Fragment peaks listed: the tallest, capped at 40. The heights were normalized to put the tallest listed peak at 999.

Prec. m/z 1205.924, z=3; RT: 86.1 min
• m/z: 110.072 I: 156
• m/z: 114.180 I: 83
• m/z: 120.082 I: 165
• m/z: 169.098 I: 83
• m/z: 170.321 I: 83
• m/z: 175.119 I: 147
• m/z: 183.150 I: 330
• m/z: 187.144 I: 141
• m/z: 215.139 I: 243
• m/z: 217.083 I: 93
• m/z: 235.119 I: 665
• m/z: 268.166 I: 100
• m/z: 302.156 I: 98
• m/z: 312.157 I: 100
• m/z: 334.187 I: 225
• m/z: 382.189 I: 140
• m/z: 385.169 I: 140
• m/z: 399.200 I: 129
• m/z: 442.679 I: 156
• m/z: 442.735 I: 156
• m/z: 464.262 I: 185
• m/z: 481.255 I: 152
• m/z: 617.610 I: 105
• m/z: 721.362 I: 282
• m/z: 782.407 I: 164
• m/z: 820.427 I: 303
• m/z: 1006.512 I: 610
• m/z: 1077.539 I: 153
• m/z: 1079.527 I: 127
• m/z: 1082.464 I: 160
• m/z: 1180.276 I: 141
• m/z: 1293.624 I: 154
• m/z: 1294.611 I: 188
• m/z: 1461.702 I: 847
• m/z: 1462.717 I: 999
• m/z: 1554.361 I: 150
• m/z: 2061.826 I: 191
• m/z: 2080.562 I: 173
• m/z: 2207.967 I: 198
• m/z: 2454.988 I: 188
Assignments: 1462.717 y(13) isotope, 1461.702 y(13), 1006.512 y(8), 820.427 y(7), 721.362 y(6), 215.139 b(2), 334.187 internal PHV, 464.262 y(4), 120.082 imm. F, 110.072 imm. H, 1293.624 y(11), 1077.539 y(9), 481.255 internal FPHV, 175.119 y(1), 187.144 a(2), 382.189 internal FPH, 385.169 internal PASE, 312.157 b(3)-H2O, 268.166 internal PIG
Possible peptides:
  ITDSPIGMIFPHVPLNDC[Carbamidomethyl]FPASEAWVQEFAAR: 90%
Molecular formula: C165H243N41O47S2
Explained intensity: 59%
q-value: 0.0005
From protein: Phosphatidylglycerol--prolipoprotein diacylglyceryl transferase (lgt, A0A0B7GR49)
Precursor neutral mass: 3614.750 Da
Stretches of unproven order: I1-T2, D3-F19, P20-A21, S22-E23, Q27-E28, F29-A31

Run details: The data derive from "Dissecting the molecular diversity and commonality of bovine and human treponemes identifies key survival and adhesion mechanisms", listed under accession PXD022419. Experimental condition: material: cell pellet. Cleaved with trypsin. Acquisition instrument: Q Exactive.